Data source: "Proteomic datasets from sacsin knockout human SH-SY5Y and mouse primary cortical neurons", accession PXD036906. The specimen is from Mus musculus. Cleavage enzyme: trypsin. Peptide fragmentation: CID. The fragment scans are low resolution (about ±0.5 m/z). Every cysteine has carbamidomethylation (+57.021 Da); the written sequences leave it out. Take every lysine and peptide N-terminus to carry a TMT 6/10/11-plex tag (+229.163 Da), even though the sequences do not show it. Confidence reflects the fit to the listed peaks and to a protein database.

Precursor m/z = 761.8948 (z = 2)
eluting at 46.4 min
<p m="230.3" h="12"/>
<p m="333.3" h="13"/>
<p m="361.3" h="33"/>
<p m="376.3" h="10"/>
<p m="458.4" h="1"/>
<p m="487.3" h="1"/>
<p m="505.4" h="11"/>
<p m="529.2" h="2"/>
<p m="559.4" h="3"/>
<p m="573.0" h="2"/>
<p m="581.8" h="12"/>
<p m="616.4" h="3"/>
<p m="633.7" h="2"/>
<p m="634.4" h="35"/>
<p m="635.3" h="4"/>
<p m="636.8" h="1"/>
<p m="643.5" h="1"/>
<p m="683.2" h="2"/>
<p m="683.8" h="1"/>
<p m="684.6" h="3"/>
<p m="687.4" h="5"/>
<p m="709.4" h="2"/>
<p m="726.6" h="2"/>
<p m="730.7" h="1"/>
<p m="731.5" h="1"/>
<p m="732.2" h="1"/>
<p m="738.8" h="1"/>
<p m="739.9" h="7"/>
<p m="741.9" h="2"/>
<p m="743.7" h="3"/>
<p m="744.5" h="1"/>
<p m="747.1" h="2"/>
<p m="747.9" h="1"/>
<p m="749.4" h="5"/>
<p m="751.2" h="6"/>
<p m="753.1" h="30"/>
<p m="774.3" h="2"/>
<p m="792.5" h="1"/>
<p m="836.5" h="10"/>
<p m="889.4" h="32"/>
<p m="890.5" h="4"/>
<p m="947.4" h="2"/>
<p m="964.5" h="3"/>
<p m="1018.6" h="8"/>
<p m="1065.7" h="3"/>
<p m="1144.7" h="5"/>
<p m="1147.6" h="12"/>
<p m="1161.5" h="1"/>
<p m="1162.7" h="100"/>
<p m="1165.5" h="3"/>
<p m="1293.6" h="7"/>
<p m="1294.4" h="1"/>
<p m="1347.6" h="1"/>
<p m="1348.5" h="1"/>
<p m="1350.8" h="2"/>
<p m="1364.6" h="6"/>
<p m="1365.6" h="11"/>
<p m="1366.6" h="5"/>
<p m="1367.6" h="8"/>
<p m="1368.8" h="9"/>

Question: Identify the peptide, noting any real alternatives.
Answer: MPTQSDEEK
ID confidence: 99%
Runners-up: none close

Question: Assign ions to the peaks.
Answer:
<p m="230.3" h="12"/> unknown
<p m="333.3" h="13"/> a1
<p m="361.3" h="33"/> b1
<p m="376.3" h="10"/> y1
<p m="458.4" h="1"/> unknown
<p m="487.3" h="1"/> unknown
<p m="505.4" h="11"/> y2
<p m="529.2" h="2"/> unknown
<p m="559.4" h="3"/> b3
<p m="573.0" h="2"/> y8-H2O++
<p m="581.8" h="12"/> y8++
<p m="616.4" h="3"/> y3-H2O
<p m="633.7" h="2"/> unknown
<p m="634.4" h="35"/> y3
<p m="635.3" h="4"/> y3 13C
<p m="636.8" h="1"/> unknown
<p m="643.5" h="1"/> unknown
<p m="683.2" h="2"/> unknown
<p m="683.8" h="1"/> unknown
<p m="684.6" h="3"/> unknown
<p m="687.4" h="5"/> b4
<p m="709.4" h="2"/> unknown
<p m="726.6" h="2"/> unknown
<p m="730.7" h="1"/> unknown
<p m="731.5" h="1"/> unknown
<p m="732.2" h="1"/> unknown
<p m="738.8" h="1"/> unknown
<p m="739.9" h="7"/> unknown
<p m="741.9" h="2"/> unknown
<p m="743.7" h="3"/> unknown
<p m="744.5" h="1"/> unknown
<p m="747.1" h="2"/> unknown
<p m="747.9" h="1"/> unknown
<p m="749.4" h="5"/> y4
<p m="751.2" h="6"/> unknown
<p m="753.1" h="30"/> precursor-H2O++
<p m="774.3" h="2"/> b5
<p m="792.5" h="1"/> unknown
<p m="836.5" h="10"/> y5
<p m="889.4" h="32"/> b6
<p m="890.5" h="4"/> b6 13C
<p m="947.4" h="2"/> unknown
<p m="964.5" h="3"/> y6
<p m="1018.6" h="8"/> b7
<p m="1065.7" h="3"/> y7
<p m="1144.7" h="5"/> y8-H2O
<p m="1147.6" h="12"/> b8
<p m="1161.5" h="1"/> unknown
<p m="1162.7" h="100"/> y8
<p m="1165.5" h="3"/> unknown
<p m="1293.6" h="7"/> unknown
<p m="1294.4" h="1"/> unknown
<p m="1347.6" h="1"/> unknown
<p m="1348.5" h="1"/> unknown
<p m="1350.8" h="2"/> unknown
<p m="1364.6" h="6"/> unknown
<p m="1365.6" h="11"/> unknown
<p m="1366.6" h="5"/> unknown
<p m="1367.6" h="8"/> unknown
<p m="1368.8" h="9"/> unknown

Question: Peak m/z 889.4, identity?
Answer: m/z 889.4 is labelled b6, which refers to the first 6 residues (MPTQSD), charge 1+.